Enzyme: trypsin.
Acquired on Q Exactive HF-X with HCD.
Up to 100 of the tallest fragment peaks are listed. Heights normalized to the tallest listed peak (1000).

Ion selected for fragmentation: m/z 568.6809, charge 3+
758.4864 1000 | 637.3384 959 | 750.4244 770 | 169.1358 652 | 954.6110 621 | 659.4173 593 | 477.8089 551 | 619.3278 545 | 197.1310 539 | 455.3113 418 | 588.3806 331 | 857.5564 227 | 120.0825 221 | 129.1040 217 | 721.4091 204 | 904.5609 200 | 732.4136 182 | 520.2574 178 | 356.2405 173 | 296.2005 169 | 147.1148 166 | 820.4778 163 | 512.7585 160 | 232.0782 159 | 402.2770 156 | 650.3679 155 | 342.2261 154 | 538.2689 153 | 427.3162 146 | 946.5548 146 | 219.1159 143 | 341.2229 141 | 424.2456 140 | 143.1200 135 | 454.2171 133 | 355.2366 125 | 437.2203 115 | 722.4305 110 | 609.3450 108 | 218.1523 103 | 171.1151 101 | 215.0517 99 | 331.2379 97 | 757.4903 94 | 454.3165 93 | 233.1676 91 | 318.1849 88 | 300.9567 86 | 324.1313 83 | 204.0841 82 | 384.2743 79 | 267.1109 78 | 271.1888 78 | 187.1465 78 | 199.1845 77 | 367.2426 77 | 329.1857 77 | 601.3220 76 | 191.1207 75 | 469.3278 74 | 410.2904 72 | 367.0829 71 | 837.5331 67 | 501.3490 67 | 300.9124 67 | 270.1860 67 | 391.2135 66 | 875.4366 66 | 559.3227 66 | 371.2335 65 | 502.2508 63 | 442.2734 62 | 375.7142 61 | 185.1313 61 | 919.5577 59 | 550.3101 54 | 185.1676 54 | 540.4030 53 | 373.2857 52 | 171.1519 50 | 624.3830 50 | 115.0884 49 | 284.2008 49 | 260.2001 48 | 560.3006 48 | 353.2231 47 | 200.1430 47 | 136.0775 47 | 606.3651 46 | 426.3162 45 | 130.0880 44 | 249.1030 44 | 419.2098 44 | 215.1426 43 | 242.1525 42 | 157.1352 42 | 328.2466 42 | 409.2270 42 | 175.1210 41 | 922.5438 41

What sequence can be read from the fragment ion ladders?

With m/z 568.6809 and charge 3+, the precursor has a neutral mass of 1703.021 Da.

Start at 19.018 (water plus a proton) and follow the y series from the C-terminus:
y1 147.1148: +128.0970 = K
y2 218.1523: +71.0375 = A
y3 331.2379: +113.0856 = L/I
y4 402.2770: +71.0391 = A
y5 501.3490: +99.0720 = V
y6 588.3806: +87.0316 = S
y7 659.4173: +71.0367 = A
y8 758.4864: +99.0691 = V
y9 857.5564: +99.0700 = V
y10 954.6110: +97.0546 = P
Last y ion to MH+: 749.42 = residues left unassigned

With a proton (1.007) as the starting point, the b ladder from the N-terminus reads:
b2 267.1109: +266.1036 = possibly E + H
b3 324.1313: +57.0204 = G
b4 437.2203: +113.0890 = L/I
b5 538.2689: +101.0486 = T
b6 637.3384: +99.0695 = V
b7 750.4244: +113.0860 = L/I
b9 946.5548: +196.1304 = possibly P + V

These singly charged ions give only part of the sequence: <gap 266.1036>GLTVLPVVASVALAK. Each L may be isoleucine.

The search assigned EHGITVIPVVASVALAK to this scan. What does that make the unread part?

266.1036 = EH (calculated 266.102)
Its calculated mass is 1702.998 Da, and the precursor gives 1703.021.

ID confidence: firm, 99%
Assigned peaks:
129.1040 → y1-H2O
130.0880 → y1-NH3
143.1200 → internal-GI-CO
147.1148 → y1
157.1352 → internal-AL-CO
169.1358 → internal-PV-CO
171.1151 → internal-GI
185.1313 → internal-AL
187.1465 → internal-IT-CO
197.1310 → internal-PV
200.1430 → y2-H2O
215.1426 → internal-IT
218.1523 → y2
219.1159 → b4++
249.1030 → b2-H2O
267.1109 → b2
270.1860 → internal-VVA
284.2008 → internal-VAL
296.2005 → internal-PVV
324.1313 → b3
329.1857 → internal-ASVA
331.2379 → y3
355.2366 → internal-VALA
371.2335 → y8-NH3++
375.7142 → b7++
402.2770 → y4
409.2270 → a4
419.2098 → b4-H2O
424.2456 → b8++
437.2203 → b4
477.8089 → y10++
501.3490 → y5
520.2574 → b5-H2O
538.2689 → b5
588.3806 → y6
609.3450 → a6
619.3278 → b6-H2O
637.3384 → b6
659.4173 → y7
722.4305 → a7
732.4136 → b7-H2O
750.4244 → b7
758.4864 → y8
857.5564 → y9
946.5548 → b9
954.6110 → y10